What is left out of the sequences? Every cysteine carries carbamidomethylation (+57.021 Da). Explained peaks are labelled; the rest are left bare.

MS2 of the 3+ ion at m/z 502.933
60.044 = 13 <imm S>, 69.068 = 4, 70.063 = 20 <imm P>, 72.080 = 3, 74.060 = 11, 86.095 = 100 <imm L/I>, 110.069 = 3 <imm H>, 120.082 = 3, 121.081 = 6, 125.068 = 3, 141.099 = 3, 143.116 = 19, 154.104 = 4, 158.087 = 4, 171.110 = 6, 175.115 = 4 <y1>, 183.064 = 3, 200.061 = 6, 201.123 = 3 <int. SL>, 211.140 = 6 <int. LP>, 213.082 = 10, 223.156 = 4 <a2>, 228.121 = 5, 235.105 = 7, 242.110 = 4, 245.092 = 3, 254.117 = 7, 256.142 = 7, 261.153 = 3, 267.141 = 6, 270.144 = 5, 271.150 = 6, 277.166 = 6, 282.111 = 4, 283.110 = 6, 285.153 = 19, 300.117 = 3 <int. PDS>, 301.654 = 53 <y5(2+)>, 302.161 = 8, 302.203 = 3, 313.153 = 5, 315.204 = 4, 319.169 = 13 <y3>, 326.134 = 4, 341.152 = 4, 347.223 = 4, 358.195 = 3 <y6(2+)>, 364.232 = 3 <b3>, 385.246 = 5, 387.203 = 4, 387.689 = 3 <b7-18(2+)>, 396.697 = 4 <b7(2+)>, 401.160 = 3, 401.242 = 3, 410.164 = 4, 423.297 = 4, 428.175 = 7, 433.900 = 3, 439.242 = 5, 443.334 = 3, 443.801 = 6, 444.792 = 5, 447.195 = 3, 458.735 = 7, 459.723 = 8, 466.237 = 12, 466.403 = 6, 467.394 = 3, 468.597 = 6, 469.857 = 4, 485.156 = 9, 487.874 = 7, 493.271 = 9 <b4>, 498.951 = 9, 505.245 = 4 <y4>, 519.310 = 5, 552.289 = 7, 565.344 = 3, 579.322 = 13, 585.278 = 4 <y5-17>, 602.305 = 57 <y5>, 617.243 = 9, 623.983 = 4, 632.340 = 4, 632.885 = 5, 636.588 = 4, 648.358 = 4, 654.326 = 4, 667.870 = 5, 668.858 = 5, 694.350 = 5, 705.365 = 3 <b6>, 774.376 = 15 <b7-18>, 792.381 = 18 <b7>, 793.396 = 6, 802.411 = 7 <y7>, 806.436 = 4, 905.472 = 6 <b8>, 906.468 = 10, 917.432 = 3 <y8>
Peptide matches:
- HLLEPDSLPWSGR (highly likely)
Chemical formula: C68H103N19O20
Calculated monoisotopic mass: 1505.7627 Da
Share of listed intensity explained: 46%
Backbone bonds with an ion: 9 of 12

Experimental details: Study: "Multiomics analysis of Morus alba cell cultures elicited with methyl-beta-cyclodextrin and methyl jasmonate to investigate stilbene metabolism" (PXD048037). The sample under study is from Morus alba. Sample conditions: material: suspension culture cells; extract: total protein, phenol extraction, tryptic digest; time: 72 h. Cleavage enzyme: trypsin. Instrument and fragmentation method: 6550 iFunnel Q-TOF LC/MS, CID.